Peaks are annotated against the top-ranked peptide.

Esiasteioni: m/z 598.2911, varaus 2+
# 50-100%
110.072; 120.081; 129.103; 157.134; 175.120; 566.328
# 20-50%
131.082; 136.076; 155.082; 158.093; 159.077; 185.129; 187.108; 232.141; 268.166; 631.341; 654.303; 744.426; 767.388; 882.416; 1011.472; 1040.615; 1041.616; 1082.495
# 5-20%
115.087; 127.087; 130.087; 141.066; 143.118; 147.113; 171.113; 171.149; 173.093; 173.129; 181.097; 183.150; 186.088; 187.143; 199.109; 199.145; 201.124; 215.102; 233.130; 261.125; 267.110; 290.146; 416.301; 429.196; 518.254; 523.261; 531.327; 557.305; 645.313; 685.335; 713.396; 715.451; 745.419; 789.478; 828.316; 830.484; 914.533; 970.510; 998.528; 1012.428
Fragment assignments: y1 at 175.120; y4 at 523.261; y5 at 654.303; y6 at 767.388; y7 at 882.416; y9 at 1082.495; b2 at 185.129; b4 at 429.196; y1-17 at 158.093; a2 at 157.134; imm. F at 120.081
Likeliest peptide: LAEDIMNFSR 0.99
Modifications: none | Chemical formula: C51H82N14O17S | Mass error: -2.2 ppm | Intensity explained: 27% | Cleavages seen: 7 of 9 | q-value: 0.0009 | Precursor neutral mass: 1194.568 Da | Specificity: one end was not made by the enzyme

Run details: Proteins were proteolysed with trypsin. Fragmentation used: HCD.